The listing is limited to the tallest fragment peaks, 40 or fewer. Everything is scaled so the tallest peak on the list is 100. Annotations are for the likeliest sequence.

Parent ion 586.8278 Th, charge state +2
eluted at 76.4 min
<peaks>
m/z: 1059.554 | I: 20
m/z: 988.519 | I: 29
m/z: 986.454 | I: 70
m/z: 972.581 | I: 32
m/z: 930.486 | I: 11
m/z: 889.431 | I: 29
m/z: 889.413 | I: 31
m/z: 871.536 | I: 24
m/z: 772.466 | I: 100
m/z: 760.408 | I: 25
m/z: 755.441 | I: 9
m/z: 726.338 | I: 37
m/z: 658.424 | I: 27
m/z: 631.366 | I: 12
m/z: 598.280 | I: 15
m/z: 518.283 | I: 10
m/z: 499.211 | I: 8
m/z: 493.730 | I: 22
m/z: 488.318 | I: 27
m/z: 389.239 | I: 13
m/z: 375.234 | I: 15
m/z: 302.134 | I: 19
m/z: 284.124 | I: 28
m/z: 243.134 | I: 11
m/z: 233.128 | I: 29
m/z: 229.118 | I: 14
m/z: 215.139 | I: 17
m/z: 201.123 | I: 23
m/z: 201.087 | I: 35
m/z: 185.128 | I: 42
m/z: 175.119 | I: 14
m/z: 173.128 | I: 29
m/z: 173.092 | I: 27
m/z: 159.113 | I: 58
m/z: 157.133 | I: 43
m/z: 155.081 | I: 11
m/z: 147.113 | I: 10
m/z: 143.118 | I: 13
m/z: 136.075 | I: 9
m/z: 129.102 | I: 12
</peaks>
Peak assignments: y1 (147.11); y3 (389.24); y4 (518.28); y5 (631.37); y6 (760.41); y8 (988.52); y9 (1059.55); b2 (185.13); y1-H2O (129.10); a2 (157.13)
Sequences that fit: {"LAVEELELEK": "90%"}
Calculated mass: 1171.6336 Da | Error: +6.3 ppm | Bonds covered: 7 of 9 | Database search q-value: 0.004 | Observed mass: 1171.641 Da | Residues whose order the peaks leave open: V3-E4, L8-E9
Probably mixed in: AETVNAVLSLR, 2+, precursor 586.83. Ions: y1 (175.12); b2 (201.09); b3 (302.13); y3 (375.23); y4 (488.32); y6 (658.42); y7 (772.47); y8 (871.54); y9 (972.58)

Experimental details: Sample origin: Marchantia polymorpha. Enzymatic digestion was performed using trypsin. Acquired on Orbitrap Exploris 480 with HCD.